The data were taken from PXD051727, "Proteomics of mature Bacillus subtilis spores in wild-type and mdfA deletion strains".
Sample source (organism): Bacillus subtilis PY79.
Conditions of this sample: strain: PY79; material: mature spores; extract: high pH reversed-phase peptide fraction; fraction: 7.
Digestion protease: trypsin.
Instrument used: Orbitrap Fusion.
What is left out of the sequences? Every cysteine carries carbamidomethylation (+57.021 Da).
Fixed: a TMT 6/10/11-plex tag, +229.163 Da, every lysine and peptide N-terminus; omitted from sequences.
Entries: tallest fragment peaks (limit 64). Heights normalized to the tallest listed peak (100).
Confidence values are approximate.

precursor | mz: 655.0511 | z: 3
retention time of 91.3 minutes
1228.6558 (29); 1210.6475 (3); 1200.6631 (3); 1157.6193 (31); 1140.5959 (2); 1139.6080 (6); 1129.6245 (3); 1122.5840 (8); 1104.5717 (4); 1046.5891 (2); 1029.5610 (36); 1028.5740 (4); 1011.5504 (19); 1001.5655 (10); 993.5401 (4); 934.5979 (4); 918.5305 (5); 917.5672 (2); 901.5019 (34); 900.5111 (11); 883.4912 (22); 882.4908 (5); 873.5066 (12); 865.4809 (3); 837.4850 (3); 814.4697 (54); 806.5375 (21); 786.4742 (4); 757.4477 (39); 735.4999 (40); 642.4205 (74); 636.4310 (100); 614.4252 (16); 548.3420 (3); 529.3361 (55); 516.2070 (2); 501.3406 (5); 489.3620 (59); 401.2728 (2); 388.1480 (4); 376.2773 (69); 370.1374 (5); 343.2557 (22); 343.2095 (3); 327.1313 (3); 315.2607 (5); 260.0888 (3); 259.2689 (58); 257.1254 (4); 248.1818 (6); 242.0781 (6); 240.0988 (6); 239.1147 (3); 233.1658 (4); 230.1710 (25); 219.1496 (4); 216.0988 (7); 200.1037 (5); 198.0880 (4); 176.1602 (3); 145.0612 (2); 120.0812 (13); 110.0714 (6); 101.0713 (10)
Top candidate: LWIDGSQQAVFLK [firm, 99%]
Mods: only the fixed ones
Elemental formula: C87[13C]8H149N19[15N]2O23
Monoisotopic mass: 1962.1344 Da
Backbone bonds with an ion: 12 of 12
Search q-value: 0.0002
Organism: Bacillus subtilis
Order taken from the database: none
Fragment ions:
y3: 636.4310
b3: 642.4205
y1: 376.2773
y2: 489.3620
b2: 529.3361
b5: 814.4697
y4: 735.4999
b4: 757.4477
b7: 1029.5610
b6: 901.5019
b8: 1157.6193
b9: 1228.6558
tag ion: 230.1710
b1: 343.2557
b6-H2O: 883.4912
y5: 806.5375
b7-H2O: 1011.5504
a3: 614.4252
Imm-F: 120.0812
a6: 873.5066
a7: 1001.5655
Imm-Q: 101.0713
int(SQ): 216.0988
int(DGS-H2O): 242.0781
b8-H2O: 1139.6080
a2: 501.3406
int(QA): 200.1037
a1: 315.2607
a5: 786.4742
int(SQ-H2O): 198.0880
int(DGSQ): 388.1480
int(QQ): 257.1254
y6: 934.5979
b9-H2O: 1210.6475
a8: 1129.6245
a9: 1200.6631
int(DGS): 260.0888
int(GS): 145.0612
y6-NH3: 917.5672
b8-NH3: 1140.5959